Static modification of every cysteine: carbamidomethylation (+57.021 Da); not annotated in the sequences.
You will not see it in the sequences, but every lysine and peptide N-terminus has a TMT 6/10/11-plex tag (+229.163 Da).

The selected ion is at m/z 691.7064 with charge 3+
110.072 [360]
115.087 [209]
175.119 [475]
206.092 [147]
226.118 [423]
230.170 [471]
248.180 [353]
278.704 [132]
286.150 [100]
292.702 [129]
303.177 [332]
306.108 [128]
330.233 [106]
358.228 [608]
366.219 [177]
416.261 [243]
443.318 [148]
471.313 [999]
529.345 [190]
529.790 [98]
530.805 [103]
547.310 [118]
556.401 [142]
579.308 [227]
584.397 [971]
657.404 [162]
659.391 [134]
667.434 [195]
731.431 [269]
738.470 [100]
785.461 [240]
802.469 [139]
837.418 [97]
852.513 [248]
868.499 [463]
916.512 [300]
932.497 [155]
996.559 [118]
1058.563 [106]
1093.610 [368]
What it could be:
1) QLIM(ox)ANPQM(ox)QQLIQR: 99%
Calculated monoisotopic mass: 2072.1074 Da
Matched intensity: 79%
Neutral mass: 2072.097 Da
Residues whose order the peaks leave open: P7-Q8
Fragment assignments:
110.072 [360] ?
115.087 [209] ?
175.119 [475] y1
206.092 [147] ?
226.118 [423] internal-PQ
230.170 [471] cleaved tag
248.180 [353] ?
278.704 [132] ?
286.150 [100] y2-NH3
292.702 [129] ?
303.177 [332] y2
306.108 [128] ?
330.233 [106] a1
358.228 [608] b1
366.219 [177] ?
416.261 [243] y3
443.318 [148] a2
471.313 [999] b2
529.345 [190] y4
529.790 [98] ?
530.805 [103] ?
547.310 [118] y9-CH4SO²⁺
556.401 [142] a3
579.308 [227] y9²⁺
584.397 [971] b3
657.404 [162] y5
659.391 [134] ?
667.434 [195] b4-CH4SO
731.431 [269] b4
738.470 [100] b5-CH4SO
785.461 [240] y6
802.469 [139] b5
837.418 [97] ?
852.513 [248] b6-CH4SO
868.499 [463] y7-CH4SO
916.512 [300] b6
932.497 [155] y7
996.559 [118] y8-CH4SO
1058.563 [106] ?
1093.610 [368] y9-CH4SO

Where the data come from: The material is from Mus musculus. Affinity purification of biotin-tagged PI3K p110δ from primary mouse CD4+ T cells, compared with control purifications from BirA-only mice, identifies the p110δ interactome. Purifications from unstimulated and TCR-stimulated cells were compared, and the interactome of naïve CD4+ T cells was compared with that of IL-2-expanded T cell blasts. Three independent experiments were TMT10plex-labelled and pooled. Conditions of this sample: material: CD4+ T cell blasts; extract: streptavidin affinity purification; mixed: p110δ-AviTag vs control pull-down, unstimulated vs TCR-stimulated. Enzyme used for proteolysis: trypsin. Precursors were fragmented using HCD; instrument: Q Exactive Plus.